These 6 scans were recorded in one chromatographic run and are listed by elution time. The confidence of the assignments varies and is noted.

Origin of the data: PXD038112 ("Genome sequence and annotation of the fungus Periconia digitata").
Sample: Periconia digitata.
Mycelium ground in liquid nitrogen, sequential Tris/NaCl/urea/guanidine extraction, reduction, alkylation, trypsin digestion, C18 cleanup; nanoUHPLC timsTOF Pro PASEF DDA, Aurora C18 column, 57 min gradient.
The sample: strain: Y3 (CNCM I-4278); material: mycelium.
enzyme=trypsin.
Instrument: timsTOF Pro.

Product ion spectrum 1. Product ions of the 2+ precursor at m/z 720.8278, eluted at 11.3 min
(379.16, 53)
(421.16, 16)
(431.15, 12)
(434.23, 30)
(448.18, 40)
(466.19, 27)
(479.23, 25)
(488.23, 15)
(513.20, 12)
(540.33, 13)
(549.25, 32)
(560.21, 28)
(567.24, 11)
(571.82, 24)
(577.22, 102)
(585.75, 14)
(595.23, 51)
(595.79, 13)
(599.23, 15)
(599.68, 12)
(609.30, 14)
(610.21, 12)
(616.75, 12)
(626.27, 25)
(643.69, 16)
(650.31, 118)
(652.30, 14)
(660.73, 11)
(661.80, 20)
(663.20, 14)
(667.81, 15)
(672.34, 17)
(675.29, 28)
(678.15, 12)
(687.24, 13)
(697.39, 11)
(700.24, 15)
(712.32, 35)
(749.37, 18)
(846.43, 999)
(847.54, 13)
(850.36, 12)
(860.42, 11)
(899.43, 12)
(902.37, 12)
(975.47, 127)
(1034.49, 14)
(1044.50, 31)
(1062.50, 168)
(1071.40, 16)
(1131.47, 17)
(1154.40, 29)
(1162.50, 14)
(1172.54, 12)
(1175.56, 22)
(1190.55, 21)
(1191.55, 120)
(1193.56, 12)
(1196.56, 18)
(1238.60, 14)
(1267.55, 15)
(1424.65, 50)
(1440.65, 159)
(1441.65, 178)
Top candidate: SYQSEPVTDTASR, probability 99%
Error: -8.2 ppm
Fragment ions: 434.23 y4+; 549.25 y5+; 650.31 y6+; 749.37 y7+; 846.43 y8+; 975.47 y9+; 488.23 y9++; 1062.50 y10+; 1190.55 y11+; 595.79 y11++; 379.16 b3+; 466.19 b4+; 595.23 b5+; 479.23 y9-H2O++; 1044.50 y10-H2O+; 1172.54 y11-H2O+; 448.18 b4-H2O+; 577.22 b5-H2O+; 1162.50 b11-NH3+; 712.32 precursor-NH3++; 1440.65 precursor+; 1441.65 precursor+ M+1

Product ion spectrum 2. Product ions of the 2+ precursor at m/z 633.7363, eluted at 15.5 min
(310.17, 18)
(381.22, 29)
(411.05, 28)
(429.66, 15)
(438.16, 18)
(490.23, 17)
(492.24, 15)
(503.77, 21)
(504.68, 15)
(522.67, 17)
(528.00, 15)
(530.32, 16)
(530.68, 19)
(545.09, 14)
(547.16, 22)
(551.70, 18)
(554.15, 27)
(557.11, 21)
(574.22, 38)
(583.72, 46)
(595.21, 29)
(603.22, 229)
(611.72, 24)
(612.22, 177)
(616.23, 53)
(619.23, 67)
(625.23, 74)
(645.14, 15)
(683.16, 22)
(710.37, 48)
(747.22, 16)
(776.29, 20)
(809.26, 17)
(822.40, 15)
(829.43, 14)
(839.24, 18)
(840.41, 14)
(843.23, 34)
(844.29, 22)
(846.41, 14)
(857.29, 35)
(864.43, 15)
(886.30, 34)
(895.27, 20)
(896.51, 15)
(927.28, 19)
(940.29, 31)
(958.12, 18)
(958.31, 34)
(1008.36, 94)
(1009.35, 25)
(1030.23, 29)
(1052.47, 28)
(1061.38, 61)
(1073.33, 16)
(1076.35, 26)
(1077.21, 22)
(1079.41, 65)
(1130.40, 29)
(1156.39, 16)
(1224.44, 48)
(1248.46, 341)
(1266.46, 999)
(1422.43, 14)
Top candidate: TSADESLEAYK with an iron(III) ion in place of three protons (+52.911 Da) (unlocalised), probability 30%
Fragment ions: 310.17 y2+; 381.22 y3+; 710.37 y6+; 557.11 b5+; 492.24 y4-H2O+; 822.40 y7-NH3+; 1061.38 y9-NH3+; 530.68 y9-H2O++; 625.23 precursor-NH3++; 1266.46 precursor+

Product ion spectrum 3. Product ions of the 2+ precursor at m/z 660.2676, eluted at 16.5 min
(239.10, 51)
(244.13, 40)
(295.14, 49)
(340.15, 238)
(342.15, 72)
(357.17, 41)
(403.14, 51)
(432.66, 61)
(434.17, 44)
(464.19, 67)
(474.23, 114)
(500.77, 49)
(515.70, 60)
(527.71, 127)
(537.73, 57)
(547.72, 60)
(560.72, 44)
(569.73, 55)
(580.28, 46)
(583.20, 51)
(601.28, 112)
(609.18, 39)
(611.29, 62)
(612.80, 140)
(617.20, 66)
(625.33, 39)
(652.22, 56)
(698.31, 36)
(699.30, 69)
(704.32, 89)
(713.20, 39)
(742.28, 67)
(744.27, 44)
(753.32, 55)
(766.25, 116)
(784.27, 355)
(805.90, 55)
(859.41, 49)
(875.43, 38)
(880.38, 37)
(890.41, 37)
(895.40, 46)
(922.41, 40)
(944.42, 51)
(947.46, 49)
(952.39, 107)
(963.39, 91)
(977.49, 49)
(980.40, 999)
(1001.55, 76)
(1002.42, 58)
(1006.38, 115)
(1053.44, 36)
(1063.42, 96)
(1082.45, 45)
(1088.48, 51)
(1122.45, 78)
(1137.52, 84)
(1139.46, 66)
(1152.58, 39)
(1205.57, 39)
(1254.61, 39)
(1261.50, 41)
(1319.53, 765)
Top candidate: VHDDDDSPVTGY, probability 70%
Fragment ions: 239.10 y2+; 340.15 y3+; 784.27 b7+; 980.40 b9+; 569.73 b11++; 766.25 b7-H2O+; 1063.42 b10-H2O+; 560.72 b11-H2O++; 952.39 a9+; 1319.53 precursor+

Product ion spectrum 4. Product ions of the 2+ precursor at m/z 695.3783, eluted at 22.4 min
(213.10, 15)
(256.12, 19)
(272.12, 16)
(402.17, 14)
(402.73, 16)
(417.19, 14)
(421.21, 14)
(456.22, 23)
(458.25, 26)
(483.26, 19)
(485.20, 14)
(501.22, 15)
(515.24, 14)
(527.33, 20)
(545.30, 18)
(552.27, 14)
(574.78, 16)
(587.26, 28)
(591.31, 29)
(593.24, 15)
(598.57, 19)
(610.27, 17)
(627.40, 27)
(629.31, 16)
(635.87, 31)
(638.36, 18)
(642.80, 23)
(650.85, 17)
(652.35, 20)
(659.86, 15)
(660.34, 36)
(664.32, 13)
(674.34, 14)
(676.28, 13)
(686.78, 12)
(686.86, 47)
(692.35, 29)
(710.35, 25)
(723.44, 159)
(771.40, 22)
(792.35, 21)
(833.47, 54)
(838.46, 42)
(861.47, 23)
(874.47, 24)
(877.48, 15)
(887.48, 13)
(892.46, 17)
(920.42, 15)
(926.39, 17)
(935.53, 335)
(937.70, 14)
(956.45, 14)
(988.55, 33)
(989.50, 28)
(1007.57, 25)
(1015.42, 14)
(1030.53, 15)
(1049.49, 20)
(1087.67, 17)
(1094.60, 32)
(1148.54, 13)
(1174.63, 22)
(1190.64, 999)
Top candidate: AQPSAPDPVAAPLR, probability 55%
Fragment ions: 527.33 y5+; 723.44 y7+; 838.46 y8+; 935.53 y9+; 1190.64 y12+; 659.86 y13++; 552.27 b6+; 988.55 y10-H2O+; 650.85 y13-H2O++; 686.86 precursor-NH3++

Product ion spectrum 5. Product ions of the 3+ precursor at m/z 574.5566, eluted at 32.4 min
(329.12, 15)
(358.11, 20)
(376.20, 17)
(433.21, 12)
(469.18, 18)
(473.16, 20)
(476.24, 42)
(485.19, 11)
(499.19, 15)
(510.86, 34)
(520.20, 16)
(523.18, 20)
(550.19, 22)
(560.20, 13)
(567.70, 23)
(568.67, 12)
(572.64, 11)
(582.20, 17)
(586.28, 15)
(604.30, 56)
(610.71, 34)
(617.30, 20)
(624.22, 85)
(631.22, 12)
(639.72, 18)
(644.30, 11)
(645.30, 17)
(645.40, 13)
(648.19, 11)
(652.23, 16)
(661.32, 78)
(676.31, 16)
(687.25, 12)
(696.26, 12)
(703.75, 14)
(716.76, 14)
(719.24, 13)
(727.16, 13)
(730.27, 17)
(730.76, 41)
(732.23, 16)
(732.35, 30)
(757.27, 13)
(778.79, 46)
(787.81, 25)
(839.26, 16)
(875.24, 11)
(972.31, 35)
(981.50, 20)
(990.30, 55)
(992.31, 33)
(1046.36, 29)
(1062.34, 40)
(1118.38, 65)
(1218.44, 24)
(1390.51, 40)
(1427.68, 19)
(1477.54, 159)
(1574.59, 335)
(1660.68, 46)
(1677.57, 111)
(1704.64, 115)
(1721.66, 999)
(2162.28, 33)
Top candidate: FPSLDDFDAGQTEAR + an iron(III) ion in place of three protons (+52.911 Da) (site open), probability 90%
Fragment ions: 476.24 y4+; 604.30 y5+; 661.32 y6+; 732.35 y7+; 1390.51 y12+; 1477.54 y13+; 1574.59 y14+; 787.81 y14++; 990.30 b8+; 1118.38 b10+; 644.30 y6-NH3+; 687.25 y12-NH3++; 730.27 y13-H2O++; 730.76 y13-NH3++; 778.79 y14-H2O++; 972.31 b8-H2O+; 1721.66 precursor+

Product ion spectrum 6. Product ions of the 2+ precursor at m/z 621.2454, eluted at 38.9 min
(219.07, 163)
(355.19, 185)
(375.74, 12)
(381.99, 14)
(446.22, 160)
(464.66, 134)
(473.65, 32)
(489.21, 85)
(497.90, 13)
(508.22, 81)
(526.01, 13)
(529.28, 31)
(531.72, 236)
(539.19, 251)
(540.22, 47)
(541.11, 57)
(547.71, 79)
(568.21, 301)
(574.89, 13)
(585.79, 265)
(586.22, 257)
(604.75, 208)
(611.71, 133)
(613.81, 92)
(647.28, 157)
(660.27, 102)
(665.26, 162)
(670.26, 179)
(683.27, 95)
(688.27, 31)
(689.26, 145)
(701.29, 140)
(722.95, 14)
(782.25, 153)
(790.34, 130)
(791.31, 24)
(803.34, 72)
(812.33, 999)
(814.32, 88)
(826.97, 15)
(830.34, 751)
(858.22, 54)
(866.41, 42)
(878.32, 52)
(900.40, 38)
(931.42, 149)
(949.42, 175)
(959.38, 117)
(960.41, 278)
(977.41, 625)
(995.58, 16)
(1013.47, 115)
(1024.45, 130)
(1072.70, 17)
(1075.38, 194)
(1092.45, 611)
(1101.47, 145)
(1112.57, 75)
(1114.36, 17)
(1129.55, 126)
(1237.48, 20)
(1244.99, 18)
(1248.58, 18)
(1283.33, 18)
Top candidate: EGDHFPFFDM, probability 99%
Error: -7.8 ppm
Fragment ions: 803.34 y6+; 586.22 b5+; 683.27 b6+; 830.34 b7+; 977.41 b8+; 489.21 b8++; 1092.45 b9+; 568.21 b5-H2O+; 665.26 b6-H2O+; 812.33 b7-H2O+; 949.42 a8+